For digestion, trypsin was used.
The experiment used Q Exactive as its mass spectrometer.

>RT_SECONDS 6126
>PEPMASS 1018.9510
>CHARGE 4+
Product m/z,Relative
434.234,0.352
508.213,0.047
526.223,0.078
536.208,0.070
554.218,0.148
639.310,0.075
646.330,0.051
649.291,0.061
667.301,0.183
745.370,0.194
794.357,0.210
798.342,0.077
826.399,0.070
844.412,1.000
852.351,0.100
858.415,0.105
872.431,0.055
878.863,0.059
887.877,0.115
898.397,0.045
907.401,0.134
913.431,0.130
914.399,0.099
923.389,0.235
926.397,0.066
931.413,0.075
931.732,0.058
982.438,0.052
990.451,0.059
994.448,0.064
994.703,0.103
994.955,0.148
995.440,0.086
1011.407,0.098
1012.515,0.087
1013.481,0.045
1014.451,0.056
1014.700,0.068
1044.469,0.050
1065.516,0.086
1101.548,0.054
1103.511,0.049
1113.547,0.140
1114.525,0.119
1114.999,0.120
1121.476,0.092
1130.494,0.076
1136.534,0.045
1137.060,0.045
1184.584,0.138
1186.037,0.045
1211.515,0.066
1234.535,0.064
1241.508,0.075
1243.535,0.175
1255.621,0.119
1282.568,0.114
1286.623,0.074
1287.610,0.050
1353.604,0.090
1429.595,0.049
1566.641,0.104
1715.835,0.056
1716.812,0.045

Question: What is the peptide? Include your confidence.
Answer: {"EETGHLMQAEDTSHHAAPMSVPEPHAATVS(+79.97)PPTDGTTR": "99%"}

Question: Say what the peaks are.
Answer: y8 = 844.41 | y4 = 434.23 | b17++ = 923.39 | y15++ = 794.36 | y15-H3PO4++ = 745.37 | b6 = 667.30 | b23++ = 1243.54 | precursor-H3PO4++++ 2nd isotope = 994.96 | b5 = 554.22 | y11-H3PO4 = 1113.55 | y12-H3PO4 = 1184.58 | y17++ = 907.40 | y9-H3PO4 = 913.43 | y13-H3PO4 = 1255.62 | b16++ = 887.88 | y12 = 1282.57 | y17-H3PO4++ = 858.42 | b14 = 1566.64 | precursor-H3PO4++++ isotope = 994.70 | b15++ = 852.35 | b17-H2O++ = 914.40 | y9 = 1011.41 | b21-H2O++ = 1121.48 | y13 = 1353.60 | y10-H3PO4 = 1012.52 | y21-H3PO4++ = 1065.52 | a5 = 526.22 | b7 = 798.34 | b21++ = 1130.49 | b11 = 1241.51 | a6 = 639.31 | b5-H2O = 536.21 | y8-H2O = 826.40 | precursor-NH3++++ = 1014.70 | y11 = 1211.52 | b8 = 926.40 | b23-H2O++ = 1234.54 | precursor-H3PO4++++ = 994.45 | b6-H2O = 649.29 | b16-H2O++ = 878.86 | precursor-H2O++++ = 1014.45 | y17-H3PO4 = 1715.84 | b13 = 1429.60 | y23-H3PO4++ = 1136.53 | y17-H2O++ = 898.40

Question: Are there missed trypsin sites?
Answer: There are none.

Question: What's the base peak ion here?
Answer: m/z 844.412, ion y8, the last 8 residues (PPTDGTTR), charge 1+.

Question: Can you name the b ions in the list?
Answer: b5, b6, b7, b8, b11, b13, b14, b15, b16, b17, b21 and b23.